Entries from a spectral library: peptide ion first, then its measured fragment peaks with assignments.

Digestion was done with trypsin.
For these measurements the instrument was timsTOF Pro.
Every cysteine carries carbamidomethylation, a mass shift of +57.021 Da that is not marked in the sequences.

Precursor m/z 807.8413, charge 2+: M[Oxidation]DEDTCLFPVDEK
236.08	115	?
263.07	272	b(2)
271.82	89	?
276.16	103	y(2)
342.13	127	?
377.18	112	?
391.18	94	y(3)
393.12	91	?
445.17	98	?
455.26	105	?
477.20	87	?
490.25	89	y(4)
496.19	91	?
519.19	140	?
524.25	135	?
552.61	105	?
563.79	148	?
568.16	91	?
571.14	91	?
587.30	999	y(5)
590.17	87	b(5)-H2O
590.29	152	?
600.30	101	?
611.25	112	?
618.23	96	?
627.07	105	?
633.18	89	?
634.23	115	?
659.22	94	?
668.31	100	?
682.60	91	?
684.30	98	?
693.14	103	?
710.31	91	?
723.75	89	?
725.31	96	y(12)-H2O++
726.79	101	?
730.30	110	?
732.36	108	?
734.37	201	y(6)
740.33	173	?
757.28	91	?
764.68	190	?
767.33	243	?
775.83	444	p-CH4SO++
784.33	105	?
784.87	115	?
785.79	105	?
794.86	98	?
798.36	236	?
799.33	276	p-NH3++
801.27	103	?
847.45	166	y(7)
858.33	101	?
881.31	145	b(7)
1005.43	126	?
1007.49	360	y(8)
1043.41	108	?
1066.61	105	?
1117.53	103	?
1223.58	105	y(10)
1380.61	91	?
1613.72	552	?
1614.67	428	p
ID confidence: 90%

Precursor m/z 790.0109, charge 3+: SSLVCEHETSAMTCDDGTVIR
387.27	89	y(3)
391.09	62	?
459.21	98	y(8)-H2O++
488.31	51	y(4)
518.20	64	?
520.25	64	?
524.47	77	?
545.34	315	y(5)
556.73	75	b(10)-H2O++
570.24	59	?
583.76	51	?
589.27	48	?
592.25	168	b(11)-H2O++
593.75	51	?
603.76	51	?
625.18	53	?
643.78	89	?
657.77	76	b(12)-H2O++
660.37	281	y(6)
673.22	68	?
674.79	48	?
698.79	66	?
703.81	51	?
708.30	111	b(13)-H2O++
711.09	52	?
717.31	84	b(13)++
726.98	68	?
748.55	48	?
762.54	54	?
763.66	48	?
768.69	53	?
775.39	559	y(7)
784.00	168	p-H2O+++
784.68	320	?
786.37	51	?
797.82	79	?
824.81	53	?
825.31	73	?
847.37	51	?
893.86	54	?
902.35	48	?
935.42	999	y(8)
938.36	56	?
956.41	50	?
982.40	95	y(17)-H2O++
992.04	48	?
1018.46	57	y(9)-H2O
1023.43	63	?
1032.43	81	y(18)-NH3++
1036.47	960	y(9)
1043.44	48	b(9)
1097.47	105	?
1103.46	53	?
1130.47	136	b(10)
1168.54	61	?
1183.51	65	b(11)-H2O
1185.51	57	?
1201.51	533	b(11)
1256.56	126	?
1332.55	94	b(12)
1981.79	486	?
2080.87	311	?
2333.01	258	?
2366.11	181	?
ID confidence: 99%

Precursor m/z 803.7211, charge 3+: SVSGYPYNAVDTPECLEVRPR
305.15	14	?
313.15	24	b(4)-H2O
331.16	17	b(4)
331.17	17	?
377.14	13	?
395.16	13	?
446.20	22	?
448.22	15	int. YNAV
449.20	14	?
466.23	90	a(5)
476.22	27	b(5)-H2O
494.23	13	b(5)
527.34	17	y(4)
545.27	12	int. PYNAV
660.30	21	int. PYNAVD
735.87	25	y(12)++
741.68	12	y(19)+++
771.38	16	y(13)++
771.89	32	?
828.41	43	y(14)++
949.97	10	?
958.51	16	?
1070.02	29	?
1103.51	17	y(19)-NH3++
1239.61	11	y(10)-NH3
1256.63	91	y(10)
1371.67	72	y(11)
1471.74	57	?
1605.71	16	?
1655.82	85	y(14)
1818.88	94	y(15)
1897.90	61	y(16)-H2O
1915.93	999	y(16)
2078.99	113	y(17)
2136.01	104	y(18)
2223.04	328	y(19)
ID confidence: 99%